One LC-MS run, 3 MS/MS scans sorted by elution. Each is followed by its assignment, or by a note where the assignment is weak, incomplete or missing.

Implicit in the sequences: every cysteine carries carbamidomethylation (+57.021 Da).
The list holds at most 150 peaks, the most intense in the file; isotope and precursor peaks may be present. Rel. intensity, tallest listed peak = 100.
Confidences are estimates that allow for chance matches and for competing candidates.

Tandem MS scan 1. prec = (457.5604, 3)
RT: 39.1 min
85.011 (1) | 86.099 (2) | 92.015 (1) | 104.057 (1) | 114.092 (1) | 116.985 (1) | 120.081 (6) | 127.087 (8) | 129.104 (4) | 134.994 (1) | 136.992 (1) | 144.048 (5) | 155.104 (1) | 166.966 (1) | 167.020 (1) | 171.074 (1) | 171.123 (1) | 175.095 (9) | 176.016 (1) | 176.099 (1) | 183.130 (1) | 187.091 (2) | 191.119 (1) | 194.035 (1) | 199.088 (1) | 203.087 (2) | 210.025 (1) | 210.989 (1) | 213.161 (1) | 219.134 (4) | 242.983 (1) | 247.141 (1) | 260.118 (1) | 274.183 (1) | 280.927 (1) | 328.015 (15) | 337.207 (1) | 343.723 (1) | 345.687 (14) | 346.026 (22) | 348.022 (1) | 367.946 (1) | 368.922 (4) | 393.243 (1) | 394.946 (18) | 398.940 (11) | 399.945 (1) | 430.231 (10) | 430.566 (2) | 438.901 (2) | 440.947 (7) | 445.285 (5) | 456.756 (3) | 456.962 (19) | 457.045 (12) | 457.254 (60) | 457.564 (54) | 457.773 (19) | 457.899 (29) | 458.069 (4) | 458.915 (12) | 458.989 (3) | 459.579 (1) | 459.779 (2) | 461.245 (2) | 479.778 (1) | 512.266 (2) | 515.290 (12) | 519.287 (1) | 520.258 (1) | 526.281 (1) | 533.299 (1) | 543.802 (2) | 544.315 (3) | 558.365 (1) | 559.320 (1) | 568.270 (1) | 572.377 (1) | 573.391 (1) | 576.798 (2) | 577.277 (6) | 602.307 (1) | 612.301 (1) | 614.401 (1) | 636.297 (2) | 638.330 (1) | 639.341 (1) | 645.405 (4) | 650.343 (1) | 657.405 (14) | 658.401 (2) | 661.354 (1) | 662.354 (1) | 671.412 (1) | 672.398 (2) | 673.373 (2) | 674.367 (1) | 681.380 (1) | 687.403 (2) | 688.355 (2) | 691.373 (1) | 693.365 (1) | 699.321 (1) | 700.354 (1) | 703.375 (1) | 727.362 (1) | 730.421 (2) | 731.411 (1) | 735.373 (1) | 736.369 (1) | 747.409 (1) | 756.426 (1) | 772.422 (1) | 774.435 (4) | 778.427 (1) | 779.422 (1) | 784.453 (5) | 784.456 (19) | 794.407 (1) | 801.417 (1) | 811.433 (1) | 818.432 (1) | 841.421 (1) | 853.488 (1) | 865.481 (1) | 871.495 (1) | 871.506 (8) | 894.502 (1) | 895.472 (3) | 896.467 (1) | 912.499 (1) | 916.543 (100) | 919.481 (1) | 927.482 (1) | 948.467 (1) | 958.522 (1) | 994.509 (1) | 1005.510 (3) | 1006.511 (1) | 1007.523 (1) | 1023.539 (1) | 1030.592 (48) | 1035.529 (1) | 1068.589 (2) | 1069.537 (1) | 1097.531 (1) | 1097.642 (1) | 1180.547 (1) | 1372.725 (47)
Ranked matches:
  FAEQTTENFKR: 0.40
Ions assigned:
120.081  immonium F
191.119  a2
457.564  precursor+++
457.899  precursor+++ M+1
512.266  y8++
568.270  y9-NH3++
612.301  y10++
693.365  y5
794.407  y6
895.472  y7
896.467  y7 M+1
1005.510  y8-H2O
1006.511  y8-H2O M+1
1007.523  y8-H2O M+2
1023.539  y8

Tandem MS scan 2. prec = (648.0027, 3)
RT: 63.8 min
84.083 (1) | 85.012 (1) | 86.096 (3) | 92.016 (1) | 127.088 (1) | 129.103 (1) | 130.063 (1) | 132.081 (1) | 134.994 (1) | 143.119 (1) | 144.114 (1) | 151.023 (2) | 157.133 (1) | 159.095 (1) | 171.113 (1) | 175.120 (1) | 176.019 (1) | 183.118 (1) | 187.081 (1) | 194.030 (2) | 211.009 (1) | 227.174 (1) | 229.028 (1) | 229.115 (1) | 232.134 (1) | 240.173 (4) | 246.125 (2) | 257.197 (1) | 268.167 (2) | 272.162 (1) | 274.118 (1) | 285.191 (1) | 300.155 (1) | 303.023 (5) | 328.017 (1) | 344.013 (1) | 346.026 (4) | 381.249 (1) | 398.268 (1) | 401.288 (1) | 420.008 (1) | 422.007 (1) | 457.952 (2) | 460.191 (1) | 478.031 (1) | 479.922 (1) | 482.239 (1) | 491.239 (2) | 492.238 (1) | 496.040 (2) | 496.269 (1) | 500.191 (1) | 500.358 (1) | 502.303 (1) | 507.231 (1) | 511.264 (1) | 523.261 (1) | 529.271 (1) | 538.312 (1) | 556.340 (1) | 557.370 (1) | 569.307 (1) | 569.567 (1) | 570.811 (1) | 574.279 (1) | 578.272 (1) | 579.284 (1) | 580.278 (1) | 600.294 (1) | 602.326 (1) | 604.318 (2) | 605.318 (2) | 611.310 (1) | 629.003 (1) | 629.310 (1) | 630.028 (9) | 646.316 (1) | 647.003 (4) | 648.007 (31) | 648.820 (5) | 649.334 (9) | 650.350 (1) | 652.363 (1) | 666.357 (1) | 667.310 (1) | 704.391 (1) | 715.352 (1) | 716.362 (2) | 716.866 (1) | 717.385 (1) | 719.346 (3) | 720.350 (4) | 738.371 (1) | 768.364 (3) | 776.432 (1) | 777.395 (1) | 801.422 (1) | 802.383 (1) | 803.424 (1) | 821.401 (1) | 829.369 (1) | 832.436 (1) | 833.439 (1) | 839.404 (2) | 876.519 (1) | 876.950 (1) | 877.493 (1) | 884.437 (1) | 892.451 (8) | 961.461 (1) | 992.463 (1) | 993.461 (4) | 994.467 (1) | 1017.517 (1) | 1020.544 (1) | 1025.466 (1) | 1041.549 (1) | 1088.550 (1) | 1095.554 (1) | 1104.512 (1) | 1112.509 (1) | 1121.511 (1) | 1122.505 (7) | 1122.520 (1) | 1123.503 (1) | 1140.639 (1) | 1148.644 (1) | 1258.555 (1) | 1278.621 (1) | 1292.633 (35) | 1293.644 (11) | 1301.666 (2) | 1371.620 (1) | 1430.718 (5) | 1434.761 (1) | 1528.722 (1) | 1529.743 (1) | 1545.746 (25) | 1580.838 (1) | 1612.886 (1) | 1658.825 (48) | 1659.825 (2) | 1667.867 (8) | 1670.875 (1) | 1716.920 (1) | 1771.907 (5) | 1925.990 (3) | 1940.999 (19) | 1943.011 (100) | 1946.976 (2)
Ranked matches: none found

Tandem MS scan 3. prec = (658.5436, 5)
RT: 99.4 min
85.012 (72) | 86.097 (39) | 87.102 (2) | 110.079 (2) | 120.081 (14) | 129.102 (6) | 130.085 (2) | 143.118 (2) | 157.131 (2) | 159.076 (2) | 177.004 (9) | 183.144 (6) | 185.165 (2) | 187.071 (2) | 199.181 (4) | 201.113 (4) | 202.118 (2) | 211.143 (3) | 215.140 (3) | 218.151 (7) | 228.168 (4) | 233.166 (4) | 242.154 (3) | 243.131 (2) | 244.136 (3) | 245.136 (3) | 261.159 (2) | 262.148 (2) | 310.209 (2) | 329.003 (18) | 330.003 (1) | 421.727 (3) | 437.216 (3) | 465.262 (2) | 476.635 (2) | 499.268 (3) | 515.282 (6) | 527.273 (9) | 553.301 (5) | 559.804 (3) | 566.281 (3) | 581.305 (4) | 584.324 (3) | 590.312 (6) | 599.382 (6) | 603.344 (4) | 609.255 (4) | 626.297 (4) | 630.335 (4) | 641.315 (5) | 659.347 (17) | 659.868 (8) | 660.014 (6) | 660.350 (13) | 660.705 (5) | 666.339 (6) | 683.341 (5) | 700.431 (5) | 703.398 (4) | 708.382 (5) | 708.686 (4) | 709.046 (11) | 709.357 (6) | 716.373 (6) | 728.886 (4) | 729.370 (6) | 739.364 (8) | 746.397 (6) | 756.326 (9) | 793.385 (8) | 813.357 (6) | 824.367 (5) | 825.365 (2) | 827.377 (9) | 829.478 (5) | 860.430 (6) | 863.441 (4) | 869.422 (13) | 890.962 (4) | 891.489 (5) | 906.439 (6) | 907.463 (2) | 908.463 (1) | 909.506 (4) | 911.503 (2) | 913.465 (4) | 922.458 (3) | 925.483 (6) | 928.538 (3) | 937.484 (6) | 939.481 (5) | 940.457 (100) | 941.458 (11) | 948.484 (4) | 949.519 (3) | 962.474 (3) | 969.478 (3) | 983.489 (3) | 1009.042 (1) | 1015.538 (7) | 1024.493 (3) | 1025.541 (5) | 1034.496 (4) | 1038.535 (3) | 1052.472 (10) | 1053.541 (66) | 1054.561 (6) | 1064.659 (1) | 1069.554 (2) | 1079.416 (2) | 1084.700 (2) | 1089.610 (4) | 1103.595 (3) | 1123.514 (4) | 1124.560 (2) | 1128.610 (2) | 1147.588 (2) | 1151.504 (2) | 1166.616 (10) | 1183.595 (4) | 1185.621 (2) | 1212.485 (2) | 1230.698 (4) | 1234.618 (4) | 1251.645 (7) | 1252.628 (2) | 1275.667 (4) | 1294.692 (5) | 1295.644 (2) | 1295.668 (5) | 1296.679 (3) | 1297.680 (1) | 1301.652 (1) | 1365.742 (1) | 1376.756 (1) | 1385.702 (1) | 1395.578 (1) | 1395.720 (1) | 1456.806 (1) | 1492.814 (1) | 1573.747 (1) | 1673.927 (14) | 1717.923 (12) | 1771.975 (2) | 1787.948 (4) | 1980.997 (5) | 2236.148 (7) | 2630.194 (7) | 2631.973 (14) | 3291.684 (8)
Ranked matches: not identified

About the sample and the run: The sample material stems from Pseudomonas fluorescens. Sample conditions: material: cells; medium: BHI broth; time: 24 h growth; extract: whole-cell lysate, tryptic digest. The protein sample was treated with trypsin for digestion. Spectra from TripleTOF 6600.